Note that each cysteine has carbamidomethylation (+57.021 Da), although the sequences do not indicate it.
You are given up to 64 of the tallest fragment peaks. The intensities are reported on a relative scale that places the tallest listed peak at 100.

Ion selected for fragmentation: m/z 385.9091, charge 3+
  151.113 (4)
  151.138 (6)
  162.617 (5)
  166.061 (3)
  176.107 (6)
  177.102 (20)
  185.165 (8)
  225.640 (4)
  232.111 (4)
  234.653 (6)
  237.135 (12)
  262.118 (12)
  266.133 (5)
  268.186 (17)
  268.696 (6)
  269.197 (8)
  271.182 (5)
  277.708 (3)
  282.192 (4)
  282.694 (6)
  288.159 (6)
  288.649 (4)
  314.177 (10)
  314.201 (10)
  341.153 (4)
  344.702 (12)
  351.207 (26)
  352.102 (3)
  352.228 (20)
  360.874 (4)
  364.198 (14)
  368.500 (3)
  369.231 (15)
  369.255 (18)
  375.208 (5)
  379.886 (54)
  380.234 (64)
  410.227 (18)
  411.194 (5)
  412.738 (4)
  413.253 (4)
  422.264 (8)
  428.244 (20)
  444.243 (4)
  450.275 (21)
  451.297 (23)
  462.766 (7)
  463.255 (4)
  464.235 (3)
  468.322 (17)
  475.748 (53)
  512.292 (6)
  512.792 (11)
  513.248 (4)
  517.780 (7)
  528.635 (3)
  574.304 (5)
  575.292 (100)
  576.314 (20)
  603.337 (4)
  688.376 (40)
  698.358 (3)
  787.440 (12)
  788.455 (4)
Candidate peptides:
* K[Label:2H(4)]VHVIFNYK[Label:2H(4)]: 0.99
Modified residues: a SILAC label on K1 and a SILAC label on K9
Chemical formula: C56H78[2H]8N14O12
Bond coverage: 7 of 8
From protein: Calreticulin (CALR, P27797)
Location: 143-151
Organism: Homo sapiens
Observed mass: 1154.705 Da
Stretches of unproven order: K1-V2
Fragment matches:
151.138 → y1+
314.201 → y2+
428.244 → y3+
288.159 → y4++
344.702 → y5++
462.766 → y7++
369.255 → b3+
468.322 → b4+
352.228 → b3-NH3+
451.297 → b4-NH3+
282.694 → b5-NH3++
413.253 → b7-NH3++
380.234 → precursor-NH3+++

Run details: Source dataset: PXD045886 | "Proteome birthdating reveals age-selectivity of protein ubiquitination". Species sampled: Homo sapiens. Sample conditions: treatment: vehicle (DMSO). Digestion of the proteins employed trypsin. Measured on Orbitrap Fusion Lumos (HCD).